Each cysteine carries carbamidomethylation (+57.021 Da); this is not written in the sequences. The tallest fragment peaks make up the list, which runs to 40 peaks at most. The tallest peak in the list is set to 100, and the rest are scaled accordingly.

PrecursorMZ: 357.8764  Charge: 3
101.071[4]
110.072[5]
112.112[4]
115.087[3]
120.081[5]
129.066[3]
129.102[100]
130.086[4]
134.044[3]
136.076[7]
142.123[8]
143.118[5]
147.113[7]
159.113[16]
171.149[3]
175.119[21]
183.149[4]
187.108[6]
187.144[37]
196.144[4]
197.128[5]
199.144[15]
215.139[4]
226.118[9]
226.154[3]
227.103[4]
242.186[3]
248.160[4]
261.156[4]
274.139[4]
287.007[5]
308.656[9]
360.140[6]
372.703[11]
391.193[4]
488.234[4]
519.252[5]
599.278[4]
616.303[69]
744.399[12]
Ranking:
1. ITIKPQTDR (confident, 99%)
PTMs: none; Chemical formula: C46H82N14O15; Monoisotopic mass: 1070.6084 Da; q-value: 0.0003; Precursor neutral mass: 1070.607 Da
Assigned peaks: 101.071 -> Q immonium, 175.119 -> y1, 187.144 -> a2, 197.128 -> b2-H2O, 215.139 -> b2, 226.118 -> int PQ, 226.154 -> int KP, 242.186 -> int IK, 308.656 -> y5++, 372.703 -> y6++, 391.193 -> y3, 519.252 -> y4, 599.278 -> y5-NH3, 616.303 -> y5, 744.399 -> y6

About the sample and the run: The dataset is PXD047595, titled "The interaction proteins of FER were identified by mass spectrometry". Source organism: Arabidopsis thaliana. The sample: genotype: FER-GFP transgenic; treatment: FER-GFP pull-down. Digestion of the proteins employed trypsin. Fragmentation was carried out by HCD, with Q Exactive Plus as the instrument.